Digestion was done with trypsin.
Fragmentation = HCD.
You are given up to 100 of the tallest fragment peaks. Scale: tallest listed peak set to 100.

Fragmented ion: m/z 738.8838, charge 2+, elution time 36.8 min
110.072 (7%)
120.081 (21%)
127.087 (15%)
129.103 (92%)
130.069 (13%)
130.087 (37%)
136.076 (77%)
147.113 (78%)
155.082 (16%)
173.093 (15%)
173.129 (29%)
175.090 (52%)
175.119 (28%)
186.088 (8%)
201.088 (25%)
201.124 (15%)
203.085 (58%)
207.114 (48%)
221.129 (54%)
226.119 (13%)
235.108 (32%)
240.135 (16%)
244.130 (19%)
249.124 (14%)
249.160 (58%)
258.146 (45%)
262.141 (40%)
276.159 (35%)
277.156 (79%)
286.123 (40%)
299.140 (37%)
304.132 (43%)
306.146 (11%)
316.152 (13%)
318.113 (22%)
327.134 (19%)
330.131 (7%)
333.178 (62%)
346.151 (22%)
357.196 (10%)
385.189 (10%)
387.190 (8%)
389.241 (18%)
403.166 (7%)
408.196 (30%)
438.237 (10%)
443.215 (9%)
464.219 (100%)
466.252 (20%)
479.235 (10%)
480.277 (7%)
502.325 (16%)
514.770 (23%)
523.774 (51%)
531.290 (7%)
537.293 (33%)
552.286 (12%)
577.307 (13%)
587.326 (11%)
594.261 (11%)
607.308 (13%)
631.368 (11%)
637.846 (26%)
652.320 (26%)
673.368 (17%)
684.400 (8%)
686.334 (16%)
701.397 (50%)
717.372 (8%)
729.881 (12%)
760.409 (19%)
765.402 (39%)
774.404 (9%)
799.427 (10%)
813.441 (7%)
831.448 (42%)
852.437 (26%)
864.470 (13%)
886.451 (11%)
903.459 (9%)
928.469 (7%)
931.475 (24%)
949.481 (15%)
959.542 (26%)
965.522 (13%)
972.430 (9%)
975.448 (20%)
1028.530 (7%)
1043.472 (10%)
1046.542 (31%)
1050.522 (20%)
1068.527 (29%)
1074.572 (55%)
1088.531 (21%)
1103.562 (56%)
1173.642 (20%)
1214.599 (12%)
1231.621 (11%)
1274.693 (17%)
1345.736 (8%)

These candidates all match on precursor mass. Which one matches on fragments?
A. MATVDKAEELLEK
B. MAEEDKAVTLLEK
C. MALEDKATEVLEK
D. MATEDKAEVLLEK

MATVDKAEELLEK, listed as A. Matches among the b and y ions: 21 for A, 11 for B, 9 for C and 14 for D.

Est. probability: 99%
Assigned peaks:
mz,ion
147.113,y1
276.159,y2
389.241,y3
502.325,y4
631.368,y5
760.409,y6
831.448,y7
959.542,y8
480.277,y8++
1074.572,y9
1173.642,y10
587.326,y10++
1274.693,y11
637.846,y11++
1345.736,y12
673.368,y12++
203.085,b2
304.132,b3
717.372,b7
975.448,b9
1088.531,b10
129.103,y1-H2O
130.087,y1-NH3
258.146,y2-H2O
813.441,y7-H2O
286.123,b3-H2O
385.189,b4-H2O
175.090,a2
729.881,precursor-H2O++
316.152,int(TVD)
330.131,int(AEE)
387.190,int(ATVD)
443.215,int(AEEL)